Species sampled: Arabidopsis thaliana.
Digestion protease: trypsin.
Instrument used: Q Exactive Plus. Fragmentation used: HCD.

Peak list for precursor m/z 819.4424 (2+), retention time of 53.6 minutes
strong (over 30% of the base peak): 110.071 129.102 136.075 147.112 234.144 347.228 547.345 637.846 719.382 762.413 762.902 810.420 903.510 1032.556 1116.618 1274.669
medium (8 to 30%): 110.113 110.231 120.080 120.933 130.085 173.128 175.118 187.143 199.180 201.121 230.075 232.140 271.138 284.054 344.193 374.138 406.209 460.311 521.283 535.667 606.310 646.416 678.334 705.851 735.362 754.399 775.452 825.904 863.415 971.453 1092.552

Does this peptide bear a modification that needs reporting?
Yes. To be listed: a diglycine remnant of ubiquitin on K4.

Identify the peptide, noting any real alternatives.
LSYK[+114.0429]EQEVSLLSK
Posterior probability: 0.99

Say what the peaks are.
y1-H2O 129.102, y1-NH3 130.085, Y immonium 136.075, y1 147.112, a2 173.128, b2 201.121, y2 234.144, y3 347.228, int. YK[+114.0429] 406.209, y4 460.311, y5 547.345, y10²⁺ 637.846, y6 646.416, y11²⁺ 719.382, b5 735.362, y12²⁺ 762.902, y7 775.452, precursor-H2O²⁺ 810.420, b6 863.415, y8 903.510, y9 1032.556

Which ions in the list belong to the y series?
y1, y2, y3, y4, y5, y6, y7, y8, y9, y10, y11 and y12.

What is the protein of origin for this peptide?
N-terminal acetyltransferase A complex auxiliary subunit NAA15 (NAA15, Q8VZM1), residues 223 to 235; the same sequence is also encoded elsewhere (other genes: 1).

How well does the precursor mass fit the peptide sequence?
Computed m/z 819.4409, giving +1.9 ppm error.